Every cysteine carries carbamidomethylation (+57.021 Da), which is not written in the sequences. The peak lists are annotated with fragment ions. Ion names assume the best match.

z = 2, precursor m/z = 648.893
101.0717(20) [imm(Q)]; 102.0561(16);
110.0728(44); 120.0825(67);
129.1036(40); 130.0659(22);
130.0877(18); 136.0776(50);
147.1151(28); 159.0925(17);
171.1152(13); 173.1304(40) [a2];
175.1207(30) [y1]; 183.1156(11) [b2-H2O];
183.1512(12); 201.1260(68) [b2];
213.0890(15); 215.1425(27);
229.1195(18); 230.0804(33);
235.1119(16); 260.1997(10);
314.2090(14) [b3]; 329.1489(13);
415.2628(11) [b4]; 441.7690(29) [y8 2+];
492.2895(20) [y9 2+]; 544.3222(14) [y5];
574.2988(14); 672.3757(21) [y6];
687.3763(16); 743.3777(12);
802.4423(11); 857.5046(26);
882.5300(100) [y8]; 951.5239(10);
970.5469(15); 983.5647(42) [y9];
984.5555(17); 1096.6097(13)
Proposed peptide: SLITPLQAVAQR
Match confidence: very high, 99%
Runners-up: none found
Intensity explained: 41%
Bonds covered: 6 of 11
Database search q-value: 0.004
Protein match: DNA-dependent protein kinase catalytic subunit (PRKDC, P78527)
Residues: 2789-2800
Organism: Homo sapiens
Residues whose order the peaks leave open: S1-L2, P5-L6, A8-Q11

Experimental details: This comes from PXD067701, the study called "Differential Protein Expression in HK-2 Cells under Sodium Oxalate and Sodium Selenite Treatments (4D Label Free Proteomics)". The origin of the sample is Homo sapiens. Sample conditions: strain: HK-2; material: cells; treatment: sodium oxalate. Digestion enzyme: trypsin. For these measurements the instrument was Q Exactive and fragmentation was done by HCD.